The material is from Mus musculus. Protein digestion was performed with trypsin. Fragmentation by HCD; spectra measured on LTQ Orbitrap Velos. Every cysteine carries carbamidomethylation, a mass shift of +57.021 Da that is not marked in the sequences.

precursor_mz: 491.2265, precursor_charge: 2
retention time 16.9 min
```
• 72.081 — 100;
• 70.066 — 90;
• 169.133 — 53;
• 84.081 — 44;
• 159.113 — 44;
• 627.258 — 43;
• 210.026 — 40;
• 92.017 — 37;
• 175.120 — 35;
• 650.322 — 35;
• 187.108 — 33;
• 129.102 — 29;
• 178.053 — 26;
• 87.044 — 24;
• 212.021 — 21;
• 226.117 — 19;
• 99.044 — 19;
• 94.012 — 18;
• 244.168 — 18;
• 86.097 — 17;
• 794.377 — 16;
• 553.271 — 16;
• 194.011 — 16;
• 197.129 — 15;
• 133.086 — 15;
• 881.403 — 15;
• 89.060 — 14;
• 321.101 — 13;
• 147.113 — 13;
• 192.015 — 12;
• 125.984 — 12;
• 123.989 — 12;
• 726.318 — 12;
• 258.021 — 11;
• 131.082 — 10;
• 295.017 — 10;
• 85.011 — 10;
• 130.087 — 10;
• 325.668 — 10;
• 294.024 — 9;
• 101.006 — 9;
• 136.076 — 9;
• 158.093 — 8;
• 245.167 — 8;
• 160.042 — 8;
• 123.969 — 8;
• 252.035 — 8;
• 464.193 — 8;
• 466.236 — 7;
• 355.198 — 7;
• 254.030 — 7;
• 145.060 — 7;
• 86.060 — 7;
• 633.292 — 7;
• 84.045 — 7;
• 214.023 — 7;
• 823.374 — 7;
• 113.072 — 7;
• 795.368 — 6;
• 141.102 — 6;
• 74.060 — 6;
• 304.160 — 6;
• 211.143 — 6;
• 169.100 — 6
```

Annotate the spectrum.
72.081: Imm-V
70.066: Imm-P
627.258: y4
175.120: y1
726.318: y5
131.082: a2
136.076: Imm-Y
158.093: y1-NH3
464.193: y3
355.198: b4
84.045: Imm-E-H2O
823.374: y6
74.060: Imm-T
304.160: y2

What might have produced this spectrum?
#1 GTPVYCER (prob. 99%)

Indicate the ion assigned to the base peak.
Identity of m/z 72.081: Imm-V - the immonium ion of valine.

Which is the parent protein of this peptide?
Jouberin (Ahi1, Q8K3E5), residues 408 to 415.

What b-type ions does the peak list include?
b4.

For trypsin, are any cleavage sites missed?
Count: 0.